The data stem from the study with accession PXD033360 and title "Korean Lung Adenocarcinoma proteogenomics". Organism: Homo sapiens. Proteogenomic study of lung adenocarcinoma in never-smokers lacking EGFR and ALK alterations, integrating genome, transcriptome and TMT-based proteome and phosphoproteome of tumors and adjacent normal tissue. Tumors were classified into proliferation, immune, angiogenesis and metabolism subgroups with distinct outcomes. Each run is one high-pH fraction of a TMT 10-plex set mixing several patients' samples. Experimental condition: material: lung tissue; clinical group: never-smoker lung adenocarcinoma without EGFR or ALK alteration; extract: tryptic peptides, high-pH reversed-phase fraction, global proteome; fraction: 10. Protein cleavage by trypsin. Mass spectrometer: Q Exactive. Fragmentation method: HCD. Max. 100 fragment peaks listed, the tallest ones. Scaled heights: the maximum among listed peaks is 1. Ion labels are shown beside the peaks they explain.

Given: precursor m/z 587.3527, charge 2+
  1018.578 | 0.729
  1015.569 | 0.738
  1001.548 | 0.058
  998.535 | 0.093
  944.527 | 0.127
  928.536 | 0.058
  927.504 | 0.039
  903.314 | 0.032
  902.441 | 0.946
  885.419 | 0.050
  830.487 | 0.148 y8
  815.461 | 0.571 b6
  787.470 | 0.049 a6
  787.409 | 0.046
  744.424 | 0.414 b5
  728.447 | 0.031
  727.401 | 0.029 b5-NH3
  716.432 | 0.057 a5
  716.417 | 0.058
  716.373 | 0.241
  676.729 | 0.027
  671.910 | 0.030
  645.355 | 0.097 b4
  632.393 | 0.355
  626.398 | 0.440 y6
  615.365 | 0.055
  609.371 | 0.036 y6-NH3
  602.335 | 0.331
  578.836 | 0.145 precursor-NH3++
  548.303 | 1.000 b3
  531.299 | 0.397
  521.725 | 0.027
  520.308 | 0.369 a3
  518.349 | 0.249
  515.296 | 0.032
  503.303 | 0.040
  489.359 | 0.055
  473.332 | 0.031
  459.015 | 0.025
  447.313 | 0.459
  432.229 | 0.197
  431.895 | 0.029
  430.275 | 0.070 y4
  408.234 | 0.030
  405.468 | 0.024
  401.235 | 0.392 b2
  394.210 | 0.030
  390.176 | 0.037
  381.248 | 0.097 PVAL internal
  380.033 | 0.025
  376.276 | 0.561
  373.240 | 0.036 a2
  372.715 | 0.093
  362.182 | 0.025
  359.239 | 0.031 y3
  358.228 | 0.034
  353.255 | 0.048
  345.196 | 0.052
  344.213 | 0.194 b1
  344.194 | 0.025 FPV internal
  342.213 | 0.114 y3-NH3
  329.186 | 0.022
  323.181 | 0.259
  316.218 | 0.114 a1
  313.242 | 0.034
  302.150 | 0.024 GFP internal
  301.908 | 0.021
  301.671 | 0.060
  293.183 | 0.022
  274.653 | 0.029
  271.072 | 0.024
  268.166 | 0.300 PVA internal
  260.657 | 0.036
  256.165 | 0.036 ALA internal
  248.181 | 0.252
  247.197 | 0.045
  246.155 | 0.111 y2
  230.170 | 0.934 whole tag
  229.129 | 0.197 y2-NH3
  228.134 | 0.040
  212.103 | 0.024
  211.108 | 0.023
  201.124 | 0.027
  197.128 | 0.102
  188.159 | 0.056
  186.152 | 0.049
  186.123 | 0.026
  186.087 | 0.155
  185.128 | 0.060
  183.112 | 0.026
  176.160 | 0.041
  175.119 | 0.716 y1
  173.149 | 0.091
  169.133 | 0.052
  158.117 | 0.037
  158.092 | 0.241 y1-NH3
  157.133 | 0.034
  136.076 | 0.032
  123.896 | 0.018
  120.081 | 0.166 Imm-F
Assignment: [+229.1629]-NGFPVALAR
Conf.: very high
Mods: a TMT 6/10/11-plex tag on the N-terminus
Formula: C51[13C]4H89N14[15N]O13
Matched intensity: 46%
Backbone bonds with an ion: 8 of 8
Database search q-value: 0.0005
Neutral mass: 1172.691 Da
Residues whose order the peaks leave open: none